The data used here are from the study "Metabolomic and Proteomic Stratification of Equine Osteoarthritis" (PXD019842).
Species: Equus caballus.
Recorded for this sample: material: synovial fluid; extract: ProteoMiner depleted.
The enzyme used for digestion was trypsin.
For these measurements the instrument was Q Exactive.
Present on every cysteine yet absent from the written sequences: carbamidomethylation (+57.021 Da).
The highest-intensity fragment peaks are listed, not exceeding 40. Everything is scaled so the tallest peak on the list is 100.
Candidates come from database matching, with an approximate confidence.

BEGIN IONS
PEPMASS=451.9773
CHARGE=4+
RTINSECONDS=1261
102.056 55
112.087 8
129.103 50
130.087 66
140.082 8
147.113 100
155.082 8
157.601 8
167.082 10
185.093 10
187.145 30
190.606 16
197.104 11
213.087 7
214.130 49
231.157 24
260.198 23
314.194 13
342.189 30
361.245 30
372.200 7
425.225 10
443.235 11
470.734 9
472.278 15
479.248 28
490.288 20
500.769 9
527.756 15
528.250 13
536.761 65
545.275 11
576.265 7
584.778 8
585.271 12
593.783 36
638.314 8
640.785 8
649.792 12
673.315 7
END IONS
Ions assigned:
147.11  y1
260.20  y2
361.25  y3
490.29  y4
638.31  y11^2
214.13  b2
342.19  b3
443.24  b4
372.20  b7^2
479.25  b9^2
536.76  b10^2
593.78  b11^2
129.10  y1-18
130.09  y1-17
472.28  y4-18
673.32  y12-17^2
197.10  b2-17
425.23  b4-18
470.73  b9-17^2
527.76  b10-18^2
528.25  b10-17^2
584.78  b11-18^2
585.27  b11-17^2
649.79  b12-17^2
314.19  a3
102.06  immonium E
112.09  immonium R-17
Best match: RGQTSGRVDDNEETIK
ID confidence: 99%
Alternatives: none close
Modifications: none | Molecular formula: C71H121N25O30 | Precursor error: +5.0 ppm | Backbone bonds with an ion: 12 of 15 | Precursor neutral mass: 1803.880 Da